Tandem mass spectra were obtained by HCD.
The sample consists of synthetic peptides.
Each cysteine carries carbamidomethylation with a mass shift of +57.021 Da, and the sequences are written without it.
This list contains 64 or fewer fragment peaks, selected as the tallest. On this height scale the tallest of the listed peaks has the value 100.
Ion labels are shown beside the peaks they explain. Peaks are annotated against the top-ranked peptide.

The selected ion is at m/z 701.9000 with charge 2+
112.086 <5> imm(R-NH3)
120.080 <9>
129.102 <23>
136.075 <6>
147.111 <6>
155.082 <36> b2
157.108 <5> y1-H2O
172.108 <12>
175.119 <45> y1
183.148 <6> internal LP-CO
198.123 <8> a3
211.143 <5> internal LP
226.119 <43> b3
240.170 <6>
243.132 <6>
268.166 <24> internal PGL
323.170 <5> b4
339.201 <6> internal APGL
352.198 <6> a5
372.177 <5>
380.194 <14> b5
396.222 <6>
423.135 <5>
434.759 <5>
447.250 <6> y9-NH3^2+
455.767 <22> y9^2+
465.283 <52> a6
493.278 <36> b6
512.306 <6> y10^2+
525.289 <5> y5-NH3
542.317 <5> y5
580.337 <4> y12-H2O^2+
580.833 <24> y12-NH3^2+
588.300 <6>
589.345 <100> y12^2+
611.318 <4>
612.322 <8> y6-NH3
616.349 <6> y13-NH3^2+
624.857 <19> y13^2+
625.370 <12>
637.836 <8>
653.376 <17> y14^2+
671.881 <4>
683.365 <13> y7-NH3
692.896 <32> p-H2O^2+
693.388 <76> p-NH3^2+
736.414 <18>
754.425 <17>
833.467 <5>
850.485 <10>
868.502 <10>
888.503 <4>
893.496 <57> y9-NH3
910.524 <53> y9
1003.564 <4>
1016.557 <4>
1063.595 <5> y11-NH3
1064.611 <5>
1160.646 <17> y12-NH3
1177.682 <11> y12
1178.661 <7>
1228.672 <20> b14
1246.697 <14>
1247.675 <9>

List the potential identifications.
PGAPGLPLASGPGRR (very high)

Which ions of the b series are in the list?
b2, b3, b4, b5, b6 and b14.

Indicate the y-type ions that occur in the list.
y1, y5, y9, y10, y12, y13 and y14.

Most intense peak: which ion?
The signal at m/z 589.345 corresponds to y12^2+, namely the last 12 residues (PGLPLASGPGRR), charge 2+.